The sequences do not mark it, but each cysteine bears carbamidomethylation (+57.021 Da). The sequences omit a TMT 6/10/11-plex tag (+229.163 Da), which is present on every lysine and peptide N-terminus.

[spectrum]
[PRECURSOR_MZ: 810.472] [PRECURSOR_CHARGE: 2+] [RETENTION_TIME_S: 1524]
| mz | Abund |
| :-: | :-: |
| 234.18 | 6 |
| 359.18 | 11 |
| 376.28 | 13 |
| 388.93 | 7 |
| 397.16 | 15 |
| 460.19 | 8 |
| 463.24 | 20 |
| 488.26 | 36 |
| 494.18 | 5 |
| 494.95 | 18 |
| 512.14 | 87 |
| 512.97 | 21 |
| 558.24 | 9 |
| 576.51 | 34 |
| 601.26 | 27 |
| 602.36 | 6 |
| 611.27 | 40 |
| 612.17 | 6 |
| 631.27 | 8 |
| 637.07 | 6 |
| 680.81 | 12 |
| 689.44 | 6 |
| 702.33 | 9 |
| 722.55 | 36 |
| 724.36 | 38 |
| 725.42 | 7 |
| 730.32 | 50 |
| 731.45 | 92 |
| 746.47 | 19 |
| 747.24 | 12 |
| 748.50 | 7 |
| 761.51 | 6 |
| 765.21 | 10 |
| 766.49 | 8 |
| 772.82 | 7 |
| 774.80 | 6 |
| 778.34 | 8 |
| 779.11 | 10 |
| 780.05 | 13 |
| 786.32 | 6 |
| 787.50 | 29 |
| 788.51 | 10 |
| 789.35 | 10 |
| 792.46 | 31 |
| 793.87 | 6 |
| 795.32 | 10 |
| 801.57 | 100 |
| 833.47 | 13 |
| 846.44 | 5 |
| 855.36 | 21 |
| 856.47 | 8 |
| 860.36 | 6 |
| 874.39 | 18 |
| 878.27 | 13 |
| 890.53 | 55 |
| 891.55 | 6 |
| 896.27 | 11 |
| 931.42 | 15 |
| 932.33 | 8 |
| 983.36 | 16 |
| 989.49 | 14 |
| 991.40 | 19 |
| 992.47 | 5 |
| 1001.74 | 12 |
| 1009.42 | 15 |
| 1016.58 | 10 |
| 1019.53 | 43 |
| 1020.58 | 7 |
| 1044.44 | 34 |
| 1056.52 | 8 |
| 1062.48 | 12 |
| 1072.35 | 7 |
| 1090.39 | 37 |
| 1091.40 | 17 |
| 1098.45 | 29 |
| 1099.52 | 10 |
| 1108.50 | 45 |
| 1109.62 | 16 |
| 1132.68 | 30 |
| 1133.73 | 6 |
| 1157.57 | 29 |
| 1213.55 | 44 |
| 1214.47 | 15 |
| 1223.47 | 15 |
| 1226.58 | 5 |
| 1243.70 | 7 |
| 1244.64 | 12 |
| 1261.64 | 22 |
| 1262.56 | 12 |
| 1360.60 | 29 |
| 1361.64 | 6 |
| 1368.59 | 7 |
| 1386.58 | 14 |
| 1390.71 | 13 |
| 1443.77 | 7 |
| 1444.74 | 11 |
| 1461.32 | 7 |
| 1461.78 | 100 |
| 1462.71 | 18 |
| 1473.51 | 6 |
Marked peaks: {"b1": 359.18, "y1": 376.28, "a2": 460.19, "y2": 463.24, "b2": 488.26, "y3": 576.51, "b3": 601.26, "b3 isotope": 602.36, "y10++": 631.27, "y4": 689.44, "a4": 702.33, "b4": 730.32, "y5": 746.47, "b5": 787.50, "b5 isotope": 788.51, "precursor-H2O++": 801.57, "y6": 833.47, "a6": 846.44, "b6": 874.39, "y7": 890.53, "y7 isotope": 891.55, "b7": 931.42, "b7 isotope": 932.33, "y8": 1019.53, "y8 isotope": 1020.58, "b8": 1044.44, "y9": 1132.68, "y9 isotope": 1133.73, "b9": 1157.57, "b10-H2O": 1226.58, "y10-H2O": 1243.70, "b10": 1244.64, "y10": 1261.64, "y10 isotope": 1262.56}
Suggested sequence: EEIEGSGILSK
Certainty: almost certain
Competing matches: none
Modified residues: only the fixed ones | Molecular formula: C65[13C]8H124N14[15N]2O24 | Calculated monoisotopic mass: 1618.9183 Da | Backbone bonds with an ion: 10 of 10 | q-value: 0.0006 | Species: Escherichia coli | Precursor neutral mass: 1618.929 Da

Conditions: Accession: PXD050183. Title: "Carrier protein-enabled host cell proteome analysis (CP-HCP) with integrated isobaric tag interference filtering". The biological material was derived from Escherichia coli. The sample: strain: DH5-alpha; material: cell lysate digest; medium: LB broth. The digest was prepared with trypsin. Which instrument and fragmentation? Orbitrap Fusion and CID. MS2 resolution: low (0.5 m/z tolerance).